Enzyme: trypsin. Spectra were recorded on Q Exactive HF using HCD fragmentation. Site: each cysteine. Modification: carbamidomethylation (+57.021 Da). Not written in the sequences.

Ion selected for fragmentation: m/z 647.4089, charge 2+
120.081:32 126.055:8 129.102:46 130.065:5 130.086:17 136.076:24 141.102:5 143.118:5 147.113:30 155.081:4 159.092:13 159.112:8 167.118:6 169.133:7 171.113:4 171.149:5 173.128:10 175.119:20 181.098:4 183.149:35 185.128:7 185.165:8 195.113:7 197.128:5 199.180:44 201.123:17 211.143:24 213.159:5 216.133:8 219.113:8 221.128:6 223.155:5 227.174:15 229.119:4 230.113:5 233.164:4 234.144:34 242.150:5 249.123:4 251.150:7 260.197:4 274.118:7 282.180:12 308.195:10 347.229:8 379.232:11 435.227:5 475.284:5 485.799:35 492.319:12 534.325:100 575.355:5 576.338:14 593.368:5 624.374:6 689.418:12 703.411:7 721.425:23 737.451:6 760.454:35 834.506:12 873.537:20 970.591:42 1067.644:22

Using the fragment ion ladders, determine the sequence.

The precursor appears at m/z 647.4089 with charge 2+; its neutral mass is 1292.803 Da.

y ladder (C-terminus first), start = water + proton (19.018):
y1 147.113: +128.095 = K
y2 234.144: +87.031 = S
y3 347.229: +113.085 = L/I
y4 475.284: +128.055 = Q
y5 576.338: +101.054 = T
y6 689.418: +113.080 = L/I
y7 760.454: +71.036 = A
y8 873.537: +113.083 = L/I
y9 970.591: +97.054 = P
y10 1067.644: +97.053 = P
Difference between MH+ and the last y ion: 226.17 = tentatively L/I + L/I

These singly charged ions give only part of the sequence: {226.17}PPLALTQLSK. Read L as L or I.

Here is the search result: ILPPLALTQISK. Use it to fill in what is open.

The gap of 226.17 is IL, calculated 226.168.
The peptide's calculated mass is 1292.807 Da.

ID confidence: confident, 99%
Ion assignments:
| m/z | ion |
|---|---|
| 147.11 | y1 |
| 234.14 | y2 |
| 347.23 | y3 |
| 475.28 | y4 |
| 576.34 | y5 |
| 689.42 | y6 |
| 760.45 | y7 |
| 873.54 | y8 |
| 970.59 | y9 |
| 485.80 | y9++ |
| 1067.64 | y10 |
| 534.33 | y10++ |
| 227.17 | b2 |
| 129.10 | y1-H2O |
| 130.09 | y1-NH3 |
| 216.13 | y2-H2O |
| 199.18 | a2 |
| 167.12 | int PP-CO |
| 173.13 | int IS-CO |
| 183.15 | int LP-CO |
| 185.13 | int LA |
| 195.11 | int PP |
| 201.12 | int IS |
| 211.14 | int LP |
| 230.11 | int TQ |
| 242.15 | int QI |
| 282.18 | int PLA |
| 308.20 | int LPP |
| 379.23 | int PPLA |
| 492.32 | int PPLAL |
| 593.37 | int PPLALT |
| 624.37 | int PLALTQ |